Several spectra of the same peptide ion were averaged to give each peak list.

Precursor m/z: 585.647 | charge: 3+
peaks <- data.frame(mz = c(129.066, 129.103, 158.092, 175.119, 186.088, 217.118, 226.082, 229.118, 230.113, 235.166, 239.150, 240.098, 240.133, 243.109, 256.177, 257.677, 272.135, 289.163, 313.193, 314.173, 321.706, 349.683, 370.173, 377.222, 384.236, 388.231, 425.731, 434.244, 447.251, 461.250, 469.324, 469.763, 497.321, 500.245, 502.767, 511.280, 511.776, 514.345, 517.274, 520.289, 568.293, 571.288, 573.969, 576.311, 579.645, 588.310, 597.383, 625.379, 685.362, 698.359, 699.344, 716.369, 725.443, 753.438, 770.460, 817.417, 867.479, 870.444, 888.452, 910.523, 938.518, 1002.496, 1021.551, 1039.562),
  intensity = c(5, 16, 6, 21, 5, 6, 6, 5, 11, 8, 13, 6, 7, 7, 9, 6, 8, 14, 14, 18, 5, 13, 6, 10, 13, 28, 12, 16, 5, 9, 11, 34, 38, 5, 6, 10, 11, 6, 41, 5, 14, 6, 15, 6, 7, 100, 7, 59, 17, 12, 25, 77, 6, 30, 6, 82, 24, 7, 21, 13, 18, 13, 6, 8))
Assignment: VRQLQQNATQAEVNR - almost certain, 99%
Monoisotopic mass: 1753.9183 Da
Share of listed intensity explained: 84%
Bond coverage: 13 of 14
Protein's organism: Escherichia coli
Ions assigned: 158.092 [y1-NH3], 175.119 [y1], 186.088 [NA internal], 229.118 [EV internal], 230.113 [TQ internal], 239.150 [b2-NH3], 243.109 [QN internal], 256.177 [b2], 272.135 [y2-NH3], 289.163 [y2], 313.193 [b5(2+)], 349.683 [y6-H2O(2+)], 377.222 [b6(2+)], 384.236 [b3], 388.231 [y3], 425.731 [b7-NH3(2+)], 434.244 [b7(2+)], 461.250 [b8-NH3(2+)], 469.324 [a4], 469.763 [b8(2+)], 497.321 [b4], 500.245 [y4-NH3], 511.280 [b9-H2O(2+)], 511.776 [b9-NH3(2+)], 517.274 [y4], 520.289 [b9(2+)], 571.288 [y5-NH3], 579.645 [prec-H2O(3+)], 588.310 [y5], 597.383 [a5], 625.379 [b5], 698.359 [y6-H2O], 699.344 [y6-NH3], 716.369 [y6], 725.443 [a6], 753.438 [b6], 817.417 [y7], 867.479 [b7], 870.444 [y8-H2O], 888.452 [y8], 910.523 [a8], 938.518 [b8], 1002.496 [y9], 1021.551 [b9-H2O], 1039.562 [b9]

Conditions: The sample was prepared from Escherichia coli. Note that fragmentation was by HCD.